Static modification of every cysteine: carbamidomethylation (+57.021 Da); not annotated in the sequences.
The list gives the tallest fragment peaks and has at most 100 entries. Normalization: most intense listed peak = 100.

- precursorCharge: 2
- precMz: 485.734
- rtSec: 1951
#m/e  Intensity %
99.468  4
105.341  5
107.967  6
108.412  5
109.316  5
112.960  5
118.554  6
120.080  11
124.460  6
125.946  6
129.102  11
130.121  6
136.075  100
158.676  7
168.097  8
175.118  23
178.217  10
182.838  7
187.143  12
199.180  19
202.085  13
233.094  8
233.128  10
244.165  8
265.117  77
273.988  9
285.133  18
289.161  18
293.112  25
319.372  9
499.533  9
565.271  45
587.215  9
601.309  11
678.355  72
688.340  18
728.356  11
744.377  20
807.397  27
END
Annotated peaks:
y(1) +R	175.12
y(2) +N	289.16
y(4) +FE	565.27
y(5) +L	678.36
y(6) +E	807.40
b(2) +YE	293.11
a(2)	265.12
imm. F	120.08
imm. Y	136.08
Proposed peptides:
1. YELFENR (0.99)
Mods: none
Chemical formula: C44H63N11O14
Theoretical neutral mass: 969.4556 Da
Bonds covered: 5 of 6
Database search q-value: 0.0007
Protein's organism: Flavobacterium johnsoniae

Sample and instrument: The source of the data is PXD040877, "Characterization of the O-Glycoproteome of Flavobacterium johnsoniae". Organism: Flavobacterium johnsoniae UW101. Conditions of this sample: strain: UW101; extract: SDS-PAGE gel bands, trypsin digest. Proteins were subjected to digestion with trypsin. Measurements were performed with Orbitrap Fusion Lumos as the instrument.